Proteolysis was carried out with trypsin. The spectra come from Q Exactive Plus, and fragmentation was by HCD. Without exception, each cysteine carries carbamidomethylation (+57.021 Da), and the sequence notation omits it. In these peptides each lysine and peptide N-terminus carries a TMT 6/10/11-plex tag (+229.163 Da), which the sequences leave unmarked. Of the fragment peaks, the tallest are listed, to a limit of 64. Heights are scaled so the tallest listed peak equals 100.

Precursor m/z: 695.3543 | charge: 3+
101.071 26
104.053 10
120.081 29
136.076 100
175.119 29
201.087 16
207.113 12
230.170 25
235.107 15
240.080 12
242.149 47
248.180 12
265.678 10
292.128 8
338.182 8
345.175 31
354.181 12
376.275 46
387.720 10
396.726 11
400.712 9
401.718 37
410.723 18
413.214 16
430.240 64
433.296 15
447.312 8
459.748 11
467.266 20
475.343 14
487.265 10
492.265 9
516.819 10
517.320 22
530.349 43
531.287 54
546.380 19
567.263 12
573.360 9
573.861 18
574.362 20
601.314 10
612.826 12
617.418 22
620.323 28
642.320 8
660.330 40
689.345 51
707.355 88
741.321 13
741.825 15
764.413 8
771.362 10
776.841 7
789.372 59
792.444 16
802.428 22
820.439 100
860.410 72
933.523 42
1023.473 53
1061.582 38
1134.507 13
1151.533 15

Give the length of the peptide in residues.
Number of residues: 16.

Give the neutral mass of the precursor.
The expression (m/z − 1.00728) × 3 evaluates to 2083.041 Da.

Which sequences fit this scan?
DFQSILQYAEETPASR
Certainty: 0.99
Could also be: none in contention

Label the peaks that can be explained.
175.119: y1; 430.240: y4; 531.287: y5; 660.330: y6; 789.372: y7; 860.410: y8; 1023.473: y9; 1151.533: y10; 492.265: b2; 620.323: b3; 707.355: b4; 820.439: b5; 933.523: b6; 1061.582: b7; 413.214: y4-NH3; 207.113: y4-NH3++; 642.320: y6-H2O; 771.362: y7-H2O; 1134.507: y10-NH3; 567.263: y10-H2O++; 802.428: b5-H2O; 792.444: a5; 201.087: int. AE; 235.107: int. YA; 242.149: int. LQ; 292.128: int. QY; 101.071: imm. Q; 120.081: imm. F; 136.076: imm. Y; 230.170: tag ion

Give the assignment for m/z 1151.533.
The peak at m/z 1151.533 belongs to y10, i.e. the last 10 residues (QYAEETPASR), charge 1+.

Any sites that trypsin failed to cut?
Missed cleavages: none.

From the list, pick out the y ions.
y1, y4, y5, y6, y7, y8, y9 and y10.

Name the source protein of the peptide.
Chromosomal replication initiator protein DnaA (E8L03_14455, A0ABX6NHH5), residues 318 to 333; number of other genes with the same peptide: 1.